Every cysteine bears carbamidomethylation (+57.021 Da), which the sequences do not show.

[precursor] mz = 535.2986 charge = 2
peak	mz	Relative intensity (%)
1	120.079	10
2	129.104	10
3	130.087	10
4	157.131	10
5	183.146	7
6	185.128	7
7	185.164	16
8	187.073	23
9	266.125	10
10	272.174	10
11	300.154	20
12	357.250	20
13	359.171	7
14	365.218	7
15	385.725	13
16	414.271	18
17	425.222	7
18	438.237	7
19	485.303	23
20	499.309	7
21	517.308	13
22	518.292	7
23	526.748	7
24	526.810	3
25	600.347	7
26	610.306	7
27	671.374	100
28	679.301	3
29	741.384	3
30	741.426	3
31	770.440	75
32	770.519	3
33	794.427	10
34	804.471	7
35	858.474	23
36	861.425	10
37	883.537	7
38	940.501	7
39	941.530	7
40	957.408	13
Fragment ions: 129.104 is y1-H2O+, 130.087 is y1-NH3+, 187.073 is b2+, 300.154 is b3+, 357.250 is y3+, 385.725 is y8++, 414.271 is y4+, 438.237 is b5-H2O+, 485.303 is y5+, 671.374 is y7+, 770.440 is y8+
Peptide: EGIVGEAGPLK
Conf.: confident, 99%
Modifications: none
Precursor error: +1.0 ppm
Share of listed intensity explained: 58%
Bonds covered: 6 of 10
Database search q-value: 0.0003
From protein: Serine/threonine-protein phosphatase 6 regulatory subunit 3-like isoform X1 (LOC101510088, A0A1S2XFB2)
Residues: 802-812
Measured neutral mass: 1068.583 Da
Order not fixed by the main ion series: E1-G2, G5-E6, P9-K11

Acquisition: The sample derives from Cicer arietinum. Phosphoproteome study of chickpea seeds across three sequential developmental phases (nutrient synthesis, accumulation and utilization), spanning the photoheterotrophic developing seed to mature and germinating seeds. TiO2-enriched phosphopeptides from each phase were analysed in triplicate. The proteins had been digested by trypsin. MS/MS acquired on TripleTOF 6600.